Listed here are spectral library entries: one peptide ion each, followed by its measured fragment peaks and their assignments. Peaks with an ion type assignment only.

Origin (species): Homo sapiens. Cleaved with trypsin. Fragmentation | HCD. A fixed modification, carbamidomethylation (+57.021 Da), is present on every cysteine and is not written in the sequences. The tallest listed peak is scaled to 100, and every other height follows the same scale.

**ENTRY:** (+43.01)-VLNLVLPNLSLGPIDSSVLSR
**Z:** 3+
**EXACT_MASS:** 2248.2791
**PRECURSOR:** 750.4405
Peak m/z | RelativeIntensity | label
115.087 | 48 | a1
143.082 | 57 | b1
155.082 | 13 | int. GP
175.120 | 10 | y1
183.150 | 16 | int. LP-CO
200.140 | 13 | int. LN-CO
201.124 | 10 | int. LS
211.145 | 10 | int. LP
212.104 | 36 | int. PN
213.160 | 11 | int. LV
228.135 | 50 | int. LN
256.166 | 40 | b2
325.187 | 40 | int. LPN
327.204 | 26 | int. NLV
341.219 | 14 | int. LNL
370.209 | 66 | b3
412.219 | 14 | int. PNLS
440.288 | 14 | int. LNLV
483.294 | 56 | b4
487.270 | 36 | y9++
515.779 | 12 | y10++
561.333 | 11 | y5
582.365 | 32 | b5
648.367 | 29 | y6
695.438 | 11 | b6
763.394 | 49 | y7
777.929 | 33 | y15++
834.466 | 12 | y16++
876.473 | 11 | y8
973.533 | 83 | y9
1030.553 | 100 | y10
1143.638 | 31 | y11
1230.672 | 30 | y12
1554.838 | 13 | y15
Conf.: 0.99